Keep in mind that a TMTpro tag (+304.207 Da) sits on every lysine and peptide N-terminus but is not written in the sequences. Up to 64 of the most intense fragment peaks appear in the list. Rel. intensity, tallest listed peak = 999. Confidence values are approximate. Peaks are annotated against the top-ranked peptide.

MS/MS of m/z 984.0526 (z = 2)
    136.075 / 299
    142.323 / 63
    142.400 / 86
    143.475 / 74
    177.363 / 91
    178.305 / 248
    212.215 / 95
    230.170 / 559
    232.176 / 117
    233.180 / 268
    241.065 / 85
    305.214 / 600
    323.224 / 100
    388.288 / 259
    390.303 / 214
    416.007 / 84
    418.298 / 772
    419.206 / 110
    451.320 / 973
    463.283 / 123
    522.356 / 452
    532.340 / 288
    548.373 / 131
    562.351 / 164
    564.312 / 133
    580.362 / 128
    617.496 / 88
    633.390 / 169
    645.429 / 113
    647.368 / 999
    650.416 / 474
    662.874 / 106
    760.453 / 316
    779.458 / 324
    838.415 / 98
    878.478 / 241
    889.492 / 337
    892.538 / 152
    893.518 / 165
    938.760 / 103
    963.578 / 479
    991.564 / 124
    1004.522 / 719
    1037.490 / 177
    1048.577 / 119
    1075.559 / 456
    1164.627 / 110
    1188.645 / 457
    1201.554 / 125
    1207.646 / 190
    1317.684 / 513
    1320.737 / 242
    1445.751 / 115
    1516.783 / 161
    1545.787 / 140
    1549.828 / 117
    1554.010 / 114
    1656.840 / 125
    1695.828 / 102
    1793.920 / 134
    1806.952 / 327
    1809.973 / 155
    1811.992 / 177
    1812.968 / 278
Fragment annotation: 305.214 intact tag, 390.303 a1, 418.298 b1, 451.320 y1, 522.356 y2, 532.340 b2, 633.390 y3-NH3, 647.368 b3, 650.416 y3, 760.453 b4, 779.458 y4, 889.492 b5, 892.538 y5, 963.578 y6, 1004.522 b6, 1075.559 b7, 1188.645 b8, 1207.646 y8, 1317.684 b9, 1320.737 y9, 1445.751 b10, 1516.783 b11
Best hit: LNDLEDALQ(deam)QAK (confidence 0.99)
Explained intensity: 59% | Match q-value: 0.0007 | From protein: Keratin, type II cytoskeletal 1 (KRT1, P04264) | Stretches of unproven order: none

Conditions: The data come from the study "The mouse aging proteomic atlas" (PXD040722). Sample species: Mus musculus. Sample details: strain: C57BL/6J; genotype: wild type; mixed in run: ages 6, 15, 24 and 30 months. The digestion used trypsin. Instrument: Orbitrap Fusion Lumos.